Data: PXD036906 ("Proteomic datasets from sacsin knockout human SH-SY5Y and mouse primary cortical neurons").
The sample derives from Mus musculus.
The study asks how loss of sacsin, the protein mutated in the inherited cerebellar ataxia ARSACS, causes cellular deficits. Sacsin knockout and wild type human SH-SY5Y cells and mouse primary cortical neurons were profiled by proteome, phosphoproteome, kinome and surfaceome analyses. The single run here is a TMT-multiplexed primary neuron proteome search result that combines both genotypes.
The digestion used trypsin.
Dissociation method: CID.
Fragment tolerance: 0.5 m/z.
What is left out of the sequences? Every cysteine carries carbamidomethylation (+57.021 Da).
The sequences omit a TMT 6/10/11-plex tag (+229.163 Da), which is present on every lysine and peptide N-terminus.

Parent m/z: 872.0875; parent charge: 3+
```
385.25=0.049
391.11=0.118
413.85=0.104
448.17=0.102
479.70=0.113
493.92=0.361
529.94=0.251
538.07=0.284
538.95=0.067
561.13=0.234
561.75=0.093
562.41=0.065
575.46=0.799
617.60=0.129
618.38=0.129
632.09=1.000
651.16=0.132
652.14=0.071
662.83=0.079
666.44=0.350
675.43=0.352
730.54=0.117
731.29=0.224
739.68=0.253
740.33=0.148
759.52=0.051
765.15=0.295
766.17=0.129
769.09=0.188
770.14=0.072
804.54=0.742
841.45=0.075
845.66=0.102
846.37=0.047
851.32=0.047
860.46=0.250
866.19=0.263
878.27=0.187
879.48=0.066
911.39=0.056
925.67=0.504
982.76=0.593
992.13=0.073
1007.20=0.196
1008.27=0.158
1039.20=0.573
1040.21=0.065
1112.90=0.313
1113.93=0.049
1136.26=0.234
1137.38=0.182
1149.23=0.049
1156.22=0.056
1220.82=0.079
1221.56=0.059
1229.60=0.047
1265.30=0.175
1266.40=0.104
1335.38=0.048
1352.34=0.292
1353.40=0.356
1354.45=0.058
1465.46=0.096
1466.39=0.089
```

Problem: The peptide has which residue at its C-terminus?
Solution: Arginine, written R.

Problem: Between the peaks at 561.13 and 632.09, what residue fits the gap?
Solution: Gap of 70.96 observed, consistent with residue mass 71.04 for alanine (A).

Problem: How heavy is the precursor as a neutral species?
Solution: 2613.241 Da [(m/z − 1.00728) × 3].

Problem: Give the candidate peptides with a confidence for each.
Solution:
1. TVMAHGCYLSEEELNIFSER: very strong

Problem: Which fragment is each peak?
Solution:
385.25: b5++
391.11: y3
413.85: b6++
493.92: b7++
538.07: y4
538.95: y4 13C
561.13: b3
575.46: b8++
632.09: b4
651.16: y5
652.14: y5 13C
675.43: b10++
730.54: b11-H2O++
739.68: b11++
765.15: y6
766.17: y6 13C
769.09: b5
770.14: b5 13C
804.54: b12++
866.19: prec-H2O+++
878.27: y7
925.67: b14++
982.76: b15++
1007.20: y8
1008.27: y8 13C
1039.20: b16++
1112.90: b17++
1136.26: y9
1137.38: y9 13C
1149.23: b8
1265.30: y10
1266.40: y10 13C
1335.38: y11-NH3
1352.34: y11
1465.46: y12
1466.39: y12 13C

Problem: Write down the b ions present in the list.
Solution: b3, b4, b5, b6, b7, b8, b10, b11, b12, b14, b15, b16 and b17.

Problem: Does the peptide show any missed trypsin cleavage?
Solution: Count: 0.